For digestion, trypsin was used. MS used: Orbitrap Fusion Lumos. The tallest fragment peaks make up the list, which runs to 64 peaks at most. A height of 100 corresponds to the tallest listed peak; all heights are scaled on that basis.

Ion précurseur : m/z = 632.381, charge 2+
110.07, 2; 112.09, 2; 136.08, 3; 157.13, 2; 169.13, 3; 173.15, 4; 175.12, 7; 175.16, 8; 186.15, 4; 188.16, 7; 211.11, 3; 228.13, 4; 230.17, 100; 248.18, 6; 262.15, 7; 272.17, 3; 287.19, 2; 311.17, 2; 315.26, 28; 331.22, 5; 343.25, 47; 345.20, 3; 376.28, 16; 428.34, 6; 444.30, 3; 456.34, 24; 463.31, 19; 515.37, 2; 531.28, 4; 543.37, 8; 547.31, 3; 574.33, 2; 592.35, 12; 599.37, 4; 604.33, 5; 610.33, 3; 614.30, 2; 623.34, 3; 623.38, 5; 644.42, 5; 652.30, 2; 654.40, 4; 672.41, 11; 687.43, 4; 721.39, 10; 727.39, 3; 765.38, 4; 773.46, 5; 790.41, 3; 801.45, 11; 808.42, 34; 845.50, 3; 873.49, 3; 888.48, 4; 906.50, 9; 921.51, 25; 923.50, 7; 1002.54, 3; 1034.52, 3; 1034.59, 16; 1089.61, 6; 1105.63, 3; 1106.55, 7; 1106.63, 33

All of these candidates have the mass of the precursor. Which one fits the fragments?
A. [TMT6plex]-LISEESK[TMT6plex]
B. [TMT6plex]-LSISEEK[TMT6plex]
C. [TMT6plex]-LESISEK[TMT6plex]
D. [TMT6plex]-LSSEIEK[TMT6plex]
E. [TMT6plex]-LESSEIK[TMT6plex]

A
Matched b and y fragment ions: 12 for A, 6 for B, 6 for C, 4 for D and 4 for E.

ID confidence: 98%
Peak labels:
- cleaved tag, 230.17
- b1, 343.25
- y5, 808.42
- a1, 315.26
- y6, 921.51
- b2, 456.34
- y2, 463.31
- y1, 376.28
- y3, 592.35
- b4, 672.41
- b5, 801.45
- y4, 721.39
- b3, 543.37
- a2, 428.34
- a4, 644.42
- precursor-H2O 2+, 623.38
- a5, 773.46
- b6, 888.48
- b4-H2O, 654.40
- y5-H2O, 790.41
- a3, 515.37
- y3-H2O, 574.33